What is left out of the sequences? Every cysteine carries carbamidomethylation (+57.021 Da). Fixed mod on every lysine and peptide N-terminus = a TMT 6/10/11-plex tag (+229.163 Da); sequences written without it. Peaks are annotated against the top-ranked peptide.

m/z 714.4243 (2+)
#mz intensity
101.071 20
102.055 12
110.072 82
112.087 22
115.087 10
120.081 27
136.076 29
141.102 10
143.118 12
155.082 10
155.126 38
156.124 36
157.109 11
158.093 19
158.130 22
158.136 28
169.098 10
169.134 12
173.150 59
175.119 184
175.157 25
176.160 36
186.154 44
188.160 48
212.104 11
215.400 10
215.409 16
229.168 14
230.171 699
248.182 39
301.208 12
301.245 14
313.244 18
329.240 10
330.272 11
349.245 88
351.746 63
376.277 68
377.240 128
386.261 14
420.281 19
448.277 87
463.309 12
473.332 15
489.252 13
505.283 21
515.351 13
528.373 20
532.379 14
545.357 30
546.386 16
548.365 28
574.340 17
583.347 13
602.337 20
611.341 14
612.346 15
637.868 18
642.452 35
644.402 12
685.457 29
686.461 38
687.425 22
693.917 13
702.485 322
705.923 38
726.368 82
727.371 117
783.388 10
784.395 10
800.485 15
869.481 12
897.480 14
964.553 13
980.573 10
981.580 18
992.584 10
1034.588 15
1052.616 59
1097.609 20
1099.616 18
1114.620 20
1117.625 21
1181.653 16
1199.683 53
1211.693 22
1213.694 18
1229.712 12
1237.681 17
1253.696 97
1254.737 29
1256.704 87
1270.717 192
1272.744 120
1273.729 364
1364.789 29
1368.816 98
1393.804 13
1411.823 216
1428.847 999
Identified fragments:
y1 +R	175.119
y2 +K	532.379
y4 +GL	702.485
y4(2+)	351.746
y6 +YD	980.573
b1 +F	377.240
b2 +A	448.277
b3 +Y	611.341
b4 +D	726.368
b5 +G	783.388
y1-H2O	157.109
y1-NH3	158.093
y2-NH3	515.351
y4-NH3	685.457
y5-NH3	800.485
y7-NH3	1034.588
a1	349.245
a2	420.281
a3	583.347
internal GLK	528.373
Imm-R-NH3	112.087
Imm-F	120.081
Imm-Y	136.076
intact tag	230.171
b5 iso1	784.395
Peptide matches:
  FAYDGLKR	firm
Mods: only the fixed ones
Chemical formula: C61[13C]8H108N14[15N]2O16
Precursor mass error: +0.2 ppm
Matched intensity: 34%
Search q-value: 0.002
Protein's organism: Homo sapiens
Residues the ladder does not order: none

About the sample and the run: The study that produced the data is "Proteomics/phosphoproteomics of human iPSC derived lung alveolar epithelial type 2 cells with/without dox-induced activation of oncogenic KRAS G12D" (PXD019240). The sample derives from Homo sapiens. Sample conditions: strain: iPSC line with NKX2-1 GFP and SFTPC tdTomato reporters; material: iPSC-derived alveolar epithelial type 2 cells; genotype: doxycycline-inducible KRAS G12D in AAVS1; extract: whole proteome; tmt mix: doxycycline vs vehicle. Proteolytic enzyme: trypsin. The instrument used was Q Exactive HF-X. Where isotope peaks gave a fragment's charge, it was converted to its singly charged m/z.